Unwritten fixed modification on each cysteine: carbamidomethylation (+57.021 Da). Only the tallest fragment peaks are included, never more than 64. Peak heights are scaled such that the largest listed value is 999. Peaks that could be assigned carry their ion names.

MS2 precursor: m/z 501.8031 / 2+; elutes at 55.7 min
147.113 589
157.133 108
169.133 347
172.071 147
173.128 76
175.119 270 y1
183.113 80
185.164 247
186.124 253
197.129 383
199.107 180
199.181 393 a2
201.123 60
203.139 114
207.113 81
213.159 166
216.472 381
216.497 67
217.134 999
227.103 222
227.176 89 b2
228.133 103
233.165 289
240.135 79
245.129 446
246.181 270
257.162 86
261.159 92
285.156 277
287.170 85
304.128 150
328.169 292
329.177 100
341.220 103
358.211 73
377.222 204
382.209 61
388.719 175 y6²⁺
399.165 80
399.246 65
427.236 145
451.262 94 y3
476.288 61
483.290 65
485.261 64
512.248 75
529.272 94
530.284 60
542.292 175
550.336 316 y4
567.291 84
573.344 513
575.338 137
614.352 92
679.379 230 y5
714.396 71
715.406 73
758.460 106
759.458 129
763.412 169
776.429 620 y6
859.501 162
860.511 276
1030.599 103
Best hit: ILPEVLYR
Confidence: very strong, 98%
Elemental formula: C48H79N11O12
Calculated mass: 1001.5910 Da
Share of listed intensity explained: 18%
Protein match: Leucine-rich repeat-containing protein 40 (LRRC40, A0A3Q1MRT9)
Position in protein: 509-516
Order not shown by the fragments: L6-Y7

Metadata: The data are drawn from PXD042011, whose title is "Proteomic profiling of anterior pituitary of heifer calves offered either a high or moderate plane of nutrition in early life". The sample derives from Bos taurus. Recorded for this sample: material: anterior pituitary; time: 21 weeks of age. Proteolytic enzyme: trypsin. Peptides were fragmented with HCD and the spectra were recorded on Q Exactive HF.